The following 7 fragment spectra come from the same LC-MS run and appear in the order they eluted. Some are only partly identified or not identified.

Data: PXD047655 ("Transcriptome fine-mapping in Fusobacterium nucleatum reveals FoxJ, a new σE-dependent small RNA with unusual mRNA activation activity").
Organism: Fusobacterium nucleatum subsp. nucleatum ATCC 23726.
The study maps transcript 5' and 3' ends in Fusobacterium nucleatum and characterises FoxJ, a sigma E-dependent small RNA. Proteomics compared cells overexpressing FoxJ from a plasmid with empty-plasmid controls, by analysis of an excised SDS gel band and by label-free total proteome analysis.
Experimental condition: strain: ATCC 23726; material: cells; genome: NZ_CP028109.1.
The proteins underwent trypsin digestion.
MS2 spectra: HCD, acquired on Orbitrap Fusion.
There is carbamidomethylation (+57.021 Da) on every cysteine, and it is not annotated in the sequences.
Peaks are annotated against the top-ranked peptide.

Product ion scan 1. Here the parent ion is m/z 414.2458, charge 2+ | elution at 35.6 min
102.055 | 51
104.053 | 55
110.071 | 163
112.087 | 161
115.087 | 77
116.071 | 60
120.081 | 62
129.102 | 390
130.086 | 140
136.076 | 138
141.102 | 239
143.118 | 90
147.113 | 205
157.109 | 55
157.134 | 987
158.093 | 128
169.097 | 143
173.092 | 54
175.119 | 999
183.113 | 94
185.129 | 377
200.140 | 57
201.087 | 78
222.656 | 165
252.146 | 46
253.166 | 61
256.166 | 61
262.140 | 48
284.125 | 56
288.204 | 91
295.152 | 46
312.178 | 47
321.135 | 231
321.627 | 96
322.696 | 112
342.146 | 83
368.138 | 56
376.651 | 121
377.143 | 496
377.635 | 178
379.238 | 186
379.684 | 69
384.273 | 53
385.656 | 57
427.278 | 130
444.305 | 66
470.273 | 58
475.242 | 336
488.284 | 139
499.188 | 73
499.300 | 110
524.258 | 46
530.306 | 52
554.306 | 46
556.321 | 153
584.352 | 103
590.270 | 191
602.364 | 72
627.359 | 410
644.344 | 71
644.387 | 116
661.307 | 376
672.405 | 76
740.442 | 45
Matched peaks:
175.119 → y1
200.140 → b2
499.300 → b4
556.321 → b5
157.109 → y1-H2O
158.093 → y1-NH3
183.113 → b2-NH3
112.087 → imm. R-NH3
Sequences that fit:
  AKLWGPR (35%)
  something unlisted (65%)

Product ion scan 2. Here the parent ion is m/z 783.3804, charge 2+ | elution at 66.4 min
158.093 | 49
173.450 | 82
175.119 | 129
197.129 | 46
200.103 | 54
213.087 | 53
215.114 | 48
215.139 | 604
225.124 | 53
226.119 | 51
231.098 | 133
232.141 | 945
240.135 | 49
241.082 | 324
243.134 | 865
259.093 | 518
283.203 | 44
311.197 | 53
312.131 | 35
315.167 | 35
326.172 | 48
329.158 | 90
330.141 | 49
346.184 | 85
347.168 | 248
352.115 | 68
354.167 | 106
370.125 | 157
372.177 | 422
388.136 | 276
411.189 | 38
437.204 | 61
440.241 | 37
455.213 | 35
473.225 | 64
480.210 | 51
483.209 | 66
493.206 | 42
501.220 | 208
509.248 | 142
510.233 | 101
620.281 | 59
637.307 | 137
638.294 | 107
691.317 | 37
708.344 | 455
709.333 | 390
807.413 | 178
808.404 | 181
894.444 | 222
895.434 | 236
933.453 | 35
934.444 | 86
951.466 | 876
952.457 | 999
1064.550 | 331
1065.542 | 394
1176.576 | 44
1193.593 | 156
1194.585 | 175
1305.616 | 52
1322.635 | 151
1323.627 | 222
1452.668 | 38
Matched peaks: no assignments
Sequences that fit: unknown
A peptide near this m/z would explain some peaks: IEEELGSVAQYNGR [z=2] - y1 175.119, y2 232.141, b2 243.134, y3 346.184, b3 372.177, b4 501.220, y4 509.248, y5 637.307, y6 708.344, y7 807.413, y8 894.444, y9 951.466, y10 1064.550, y11 1193.593, y12 1322.635

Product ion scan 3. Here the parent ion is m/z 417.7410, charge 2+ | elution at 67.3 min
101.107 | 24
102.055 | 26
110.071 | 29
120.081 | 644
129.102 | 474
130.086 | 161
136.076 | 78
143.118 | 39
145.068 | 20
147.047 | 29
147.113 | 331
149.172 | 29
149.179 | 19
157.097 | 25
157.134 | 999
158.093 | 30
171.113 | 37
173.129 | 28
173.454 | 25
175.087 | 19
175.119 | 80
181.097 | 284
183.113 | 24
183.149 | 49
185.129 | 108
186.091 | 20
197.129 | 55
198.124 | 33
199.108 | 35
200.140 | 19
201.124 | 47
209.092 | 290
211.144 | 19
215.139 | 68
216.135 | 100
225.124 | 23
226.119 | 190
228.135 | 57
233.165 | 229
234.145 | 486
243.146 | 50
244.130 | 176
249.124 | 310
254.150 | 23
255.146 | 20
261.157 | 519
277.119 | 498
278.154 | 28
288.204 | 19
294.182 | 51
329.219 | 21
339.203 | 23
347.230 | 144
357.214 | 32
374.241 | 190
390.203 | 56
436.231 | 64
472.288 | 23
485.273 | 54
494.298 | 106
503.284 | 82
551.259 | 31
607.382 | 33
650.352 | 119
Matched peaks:
147.113 → y1
261.157 → y2
374.241 → y3
503.284 → y4
650.352 → y5
185.129 → b2
129.102 → y1-H2O
130.086 → y1-NH3
243.146 → y2-H2O
244.130 → y2-NH3
357.214 → y3-NH3
485.273 → y4-H2O
157.134 → a2
200.140 → int IN-CO
228.135 → int IN
249.124 → int FE-CO
277.119 → int FE
390.203 → int IFE
101.107 → imm. K
102.055 → imm. E
120.081 → imm. F
Sequences that fit:
  AIFEINK (90%)
Monoisotopic mass: 833.4647 Da
Explained intensity: 62%
Backbone bonds with an ion: 5 of 6

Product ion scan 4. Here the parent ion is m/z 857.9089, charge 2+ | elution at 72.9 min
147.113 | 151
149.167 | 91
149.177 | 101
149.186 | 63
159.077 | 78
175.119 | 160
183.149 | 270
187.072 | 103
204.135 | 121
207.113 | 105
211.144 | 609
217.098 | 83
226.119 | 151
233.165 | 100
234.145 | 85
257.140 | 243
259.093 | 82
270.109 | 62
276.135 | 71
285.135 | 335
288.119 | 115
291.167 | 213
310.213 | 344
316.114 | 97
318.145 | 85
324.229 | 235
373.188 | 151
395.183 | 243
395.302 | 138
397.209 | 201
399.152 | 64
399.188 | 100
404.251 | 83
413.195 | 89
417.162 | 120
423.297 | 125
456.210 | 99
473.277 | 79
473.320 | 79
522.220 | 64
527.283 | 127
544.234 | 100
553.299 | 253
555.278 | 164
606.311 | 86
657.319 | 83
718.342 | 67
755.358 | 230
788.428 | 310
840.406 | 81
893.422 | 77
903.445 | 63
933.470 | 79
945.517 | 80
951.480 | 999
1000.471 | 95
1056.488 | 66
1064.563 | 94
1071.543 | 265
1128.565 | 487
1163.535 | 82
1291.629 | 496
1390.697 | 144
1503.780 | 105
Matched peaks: no assignments
Sequences that fit: unknown

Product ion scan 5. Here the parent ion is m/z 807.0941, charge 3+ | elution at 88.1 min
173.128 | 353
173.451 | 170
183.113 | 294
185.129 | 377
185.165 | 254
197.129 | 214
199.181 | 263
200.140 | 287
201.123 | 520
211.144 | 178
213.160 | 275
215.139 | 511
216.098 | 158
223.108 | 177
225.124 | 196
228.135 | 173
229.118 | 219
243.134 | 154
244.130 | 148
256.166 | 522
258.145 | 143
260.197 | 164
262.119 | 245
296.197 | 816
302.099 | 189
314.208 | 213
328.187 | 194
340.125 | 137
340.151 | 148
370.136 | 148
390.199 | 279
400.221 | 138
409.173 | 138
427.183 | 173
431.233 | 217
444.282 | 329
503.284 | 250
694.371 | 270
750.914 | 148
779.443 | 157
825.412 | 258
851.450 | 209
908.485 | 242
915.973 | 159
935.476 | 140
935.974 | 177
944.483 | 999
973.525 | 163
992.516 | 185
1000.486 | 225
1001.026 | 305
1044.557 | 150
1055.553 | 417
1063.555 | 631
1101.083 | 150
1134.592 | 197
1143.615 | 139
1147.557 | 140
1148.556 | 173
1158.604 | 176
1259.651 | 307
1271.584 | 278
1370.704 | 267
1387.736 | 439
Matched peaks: no assignments
Sequences that fit: unassigned

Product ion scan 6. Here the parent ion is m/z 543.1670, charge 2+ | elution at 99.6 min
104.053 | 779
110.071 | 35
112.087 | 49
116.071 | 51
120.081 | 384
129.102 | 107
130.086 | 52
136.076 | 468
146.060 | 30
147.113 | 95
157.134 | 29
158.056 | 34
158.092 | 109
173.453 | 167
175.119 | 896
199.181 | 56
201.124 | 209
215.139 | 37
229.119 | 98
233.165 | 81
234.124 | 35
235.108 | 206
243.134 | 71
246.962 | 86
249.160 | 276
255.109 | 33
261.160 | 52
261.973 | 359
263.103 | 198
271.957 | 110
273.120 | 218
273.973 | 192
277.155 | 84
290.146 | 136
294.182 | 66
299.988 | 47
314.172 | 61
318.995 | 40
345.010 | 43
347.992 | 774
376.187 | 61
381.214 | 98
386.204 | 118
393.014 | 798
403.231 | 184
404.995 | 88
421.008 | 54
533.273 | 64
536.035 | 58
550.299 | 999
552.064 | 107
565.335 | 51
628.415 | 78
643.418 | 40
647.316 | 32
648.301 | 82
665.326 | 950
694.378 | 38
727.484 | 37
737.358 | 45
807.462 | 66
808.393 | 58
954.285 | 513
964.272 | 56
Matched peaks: no assignments
Sequences that fit: unassigned

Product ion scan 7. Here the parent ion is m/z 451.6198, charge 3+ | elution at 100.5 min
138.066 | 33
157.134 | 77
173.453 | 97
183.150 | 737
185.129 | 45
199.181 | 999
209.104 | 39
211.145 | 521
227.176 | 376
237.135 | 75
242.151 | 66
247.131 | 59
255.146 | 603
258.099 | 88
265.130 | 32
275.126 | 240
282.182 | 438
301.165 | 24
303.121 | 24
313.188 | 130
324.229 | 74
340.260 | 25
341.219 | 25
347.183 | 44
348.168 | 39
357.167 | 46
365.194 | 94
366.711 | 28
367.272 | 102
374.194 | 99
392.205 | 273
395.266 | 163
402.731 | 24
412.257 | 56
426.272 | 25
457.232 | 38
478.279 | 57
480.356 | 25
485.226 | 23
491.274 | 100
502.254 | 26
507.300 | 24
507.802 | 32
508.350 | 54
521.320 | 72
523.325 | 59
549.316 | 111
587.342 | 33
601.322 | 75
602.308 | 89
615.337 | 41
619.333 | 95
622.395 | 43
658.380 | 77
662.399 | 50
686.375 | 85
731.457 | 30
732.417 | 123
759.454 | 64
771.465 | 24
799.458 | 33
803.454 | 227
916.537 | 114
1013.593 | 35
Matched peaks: no assignments
Sequences that fit: unassigned